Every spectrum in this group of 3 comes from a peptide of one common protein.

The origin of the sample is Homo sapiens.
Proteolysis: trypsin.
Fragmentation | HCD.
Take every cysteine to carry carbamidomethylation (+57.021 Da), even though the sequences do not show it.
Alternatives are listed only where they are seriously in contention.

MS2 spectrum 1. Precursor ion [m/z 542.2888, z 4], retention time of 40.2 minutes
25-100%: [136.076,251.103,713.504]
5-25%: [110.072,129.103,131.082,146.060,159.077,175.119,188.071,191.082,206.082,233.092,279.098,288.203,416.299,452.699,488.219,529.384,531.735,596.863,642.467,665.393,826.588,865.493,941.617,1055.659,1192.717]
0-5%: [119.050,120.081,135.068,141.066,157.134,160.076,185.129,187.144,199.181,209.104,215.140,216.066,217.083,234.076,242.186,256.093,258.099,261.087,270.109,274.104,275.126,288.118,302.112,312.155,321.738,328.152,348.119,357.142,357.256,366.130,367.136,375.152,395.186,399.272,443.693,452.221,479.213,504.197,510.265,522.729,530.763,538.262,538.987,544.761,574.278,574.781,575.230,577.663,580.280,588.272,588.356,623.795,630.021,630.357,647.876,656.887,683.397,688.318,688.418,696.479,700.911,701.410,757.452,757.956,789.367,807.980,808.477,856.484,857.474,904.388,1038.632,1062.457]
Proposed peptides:
1. DYSADTLAHHNDIALLKIR [firm, 99%]
Fragment annotation:
110.07  immonium H
131.08  int SA-CO
136.08  immonium Y
141.07  int SA-H2O
157.13  int LA-CO
159.08  int SA
175.12  y1
185.13  int LA
187.14  int TL-CO
209.10  int AH
215.14  int TL
217.08  int DT
242.19  int LK
251.10  a2
256.09  int SAD-H2O
261.09  b2-H2O
270.11  int ADT-H2O
274.10  int SAD
275.13  int HH
279.10  b2
288.12  int ADT
288.20  y2
321.74  y5^2
348.12  b3-H2O
357.26  y6^2
366.13  b3
367.14  int HND
375.15  int SADT
399.27  y3-NH3
416.30  y3
504.20  int HHND
529.38  y4
538.99  y14^3
596.86  y10^2
630.02  y17^3
630.36  y17^3 isotope
642.47  y5
665.39  y11^2
696.48  y6-NH3
700.91  y12^2
701.41  y12^2 isotope
713.50  y6
757.45  y13^2
757.96  y13^2 isotope
807.98  y14^2
808.48  y14^2 isotope
826.59  y7
856.48  y15-H2O^2
865.49  y15^2
941.62  y8
1038.63  y9-NH3
1055.66  y9
1192.72  y10

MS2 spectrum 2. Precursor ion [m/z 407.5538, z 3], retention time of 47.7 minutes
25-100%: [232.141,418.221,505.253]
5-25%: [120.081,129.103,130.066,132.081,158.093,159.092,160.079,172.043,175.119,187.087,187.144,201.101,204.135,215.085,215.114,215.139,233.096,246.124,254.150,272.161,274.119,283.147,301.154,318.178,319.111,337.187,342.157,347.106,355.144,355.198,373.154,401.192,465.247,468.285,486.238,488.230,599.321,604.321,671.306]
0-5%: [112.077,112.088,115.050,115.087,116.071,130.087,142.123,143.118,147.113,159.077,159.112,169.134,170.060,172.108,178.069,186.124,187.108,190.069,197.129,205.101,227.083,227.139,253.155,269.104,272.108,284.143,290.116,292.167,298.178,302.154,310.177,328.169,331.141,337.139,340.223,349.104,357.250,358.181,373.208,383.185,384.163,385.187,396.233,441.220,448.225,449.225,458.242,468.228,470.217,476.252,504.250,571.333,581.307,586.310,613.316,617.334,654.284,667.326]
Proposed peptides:
1. MTLTGIVSWGR [firm, 99%]
Fragment annotation:
112.09  immonium R-NH3
158.09  y1-NH3
159.08  int TG
159.09  immonium W
159.11  int VS-CO
175.12  y1
187.11  int VS
187.14  int TL-CO
197.13  int TL-H2O
201.10  y3-NH3^2
205.10  a2
215.09  b2-H2O
215.11  y2-NH3
215.14  int TL
232.14  y2
233.10  b2
246.12  int SW-CO
254.15  int LTG-H2O
272.16  int LTG
274.12  int SW
328.17  b3-H2O
331.14  int SWG
373.21  int TLTG
401.19  y3-NH3
418.22  y3
476.25  a5
486.24  b5-H2O
488.23  y4-NH3
504.25  b5
505.25  y4
586.31  y5-H2O
599.32  b6-H2O
604.32  y5
617.33  b6

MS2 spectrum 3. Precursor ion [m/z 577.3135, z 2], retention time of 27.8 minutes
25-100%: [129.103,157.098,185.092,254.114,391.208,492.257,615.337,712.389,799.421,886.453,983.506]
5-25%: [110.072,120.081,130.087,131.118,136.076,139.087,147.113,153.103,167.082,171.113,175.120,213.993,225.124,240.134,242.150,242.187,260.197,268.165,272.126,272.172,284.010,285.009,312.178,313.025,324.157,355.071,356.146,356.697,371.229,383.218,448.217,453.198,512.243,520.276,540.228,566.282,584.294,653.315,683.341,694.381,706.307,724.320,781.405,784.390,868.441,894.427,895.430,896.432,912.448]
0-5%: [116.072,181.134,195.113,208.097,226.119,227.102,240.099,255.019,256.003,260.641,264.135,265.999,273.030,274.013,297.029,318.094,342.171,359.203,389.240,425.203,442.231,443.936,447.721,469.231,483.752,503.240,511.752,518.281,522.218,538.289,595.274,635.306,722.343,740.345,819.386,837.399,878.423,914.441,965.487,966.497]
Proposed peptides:
1. (ac)-KPSSPPEELK [good, 90%]
Fragment annotation:
129.10  y1-H2O
130.09  y1-NH3
147.11  y1
157.10  int PS-CO
167.08  int PS-H2O
171.11  b1
185.09  int PS
195.11  int PP
227.10  int PE
242.19  y2-H2O
254.11  int PSS-H2O
260.20  y2
268.17  b2
272.13  int PSS
324.16  int PPE
356.15  int PEE
356.70  y6^2
371.23  y3-H2O
389.24  y3
391.21  y7-H2O^2
425.20  b4-NH3
442.23  b4
453.20  int PPEE
469.23  int PEEL
492.26  y9^2
518.28  y4
566.28  int PPEEL
595.27  int PSSPPE
615.34  y5
694.38  y6-H2O
712.39  y6
781.41  y7-H2O
799.42  y7
868.44  y8-H2O
886.45  y8
894.43  b8
965.49  y9-H2O
966.50  y9-H2O isotope
983.51  y9

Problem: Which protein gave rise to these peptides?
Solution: Urokinase-type plasminogen activator (PLAU, P00749).

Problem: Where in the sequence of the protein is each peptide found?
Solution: KPSSPPEELK (156-165), DYSADTLAHHNDIALLKIR (264-282), MTLTGIVSWGR (388-398).

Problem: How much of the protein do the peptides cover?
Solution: covered=40; length=431 residues; coverage=9%